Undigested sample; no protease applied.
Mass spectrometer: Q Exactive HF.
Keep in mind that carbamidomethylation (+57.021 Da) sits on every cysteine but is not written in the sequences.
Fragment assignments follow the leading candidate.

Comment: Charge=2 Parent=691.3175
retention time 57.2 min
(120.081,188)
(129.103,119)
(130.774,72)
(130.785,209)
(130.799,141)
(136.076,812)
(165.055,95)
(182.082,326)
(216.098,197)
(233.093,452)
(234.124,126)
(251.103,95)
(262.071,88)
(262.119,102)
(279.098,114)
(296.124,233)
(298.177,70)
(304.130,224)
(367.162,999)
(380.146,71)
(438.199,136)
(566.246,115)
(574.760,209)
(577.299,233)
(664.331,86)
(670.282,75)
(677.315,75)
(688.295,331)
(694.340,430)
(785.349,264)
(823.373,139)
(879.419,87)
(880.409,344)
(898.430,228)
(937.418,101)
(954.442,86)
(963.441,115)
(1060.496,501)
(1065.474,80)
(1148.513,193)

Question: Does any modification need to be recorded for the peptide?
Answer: No modification to report.

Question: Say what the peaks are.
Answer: 182.082: y1 | 296.124: y2 | 694.340: y6 | 963.441: y9 | 1060.496: y10 | 251.103: b2 | 688.295: b7 | 785.349: b8 | 898.430: b9 | 279.098: y2-NH3 | 380.146: y3-NH3 | 677.315: y6-NH3 | 233.093: b2-H2O | 304.130: b3-H2O | 670.282: b7-H2O | 216.098: int TN | 298.177: int PLS | 367.162: int PPGD | 577.299: int PPGDPL | 136.076: imm(Y)

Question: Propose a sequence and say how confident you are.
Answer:
  YSAPPGDPLSTNY (0.99)

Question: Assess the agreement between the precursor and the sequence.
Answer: That is an error of +0.5 ppm, since the calculated m/z is 691.3172.

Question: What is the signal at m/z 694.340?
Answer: The ion at m/z 694.340 is y6, corresponding to the last 6 residues (PLSTNY), charge 1+.

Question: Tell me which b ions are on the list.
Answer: b2, b7, b8 and b9.

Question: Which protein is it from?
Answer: Endoplasmic reticulum membrane sensor NFE2L1 (NFE2L1, Q14494), residues 337 to 349.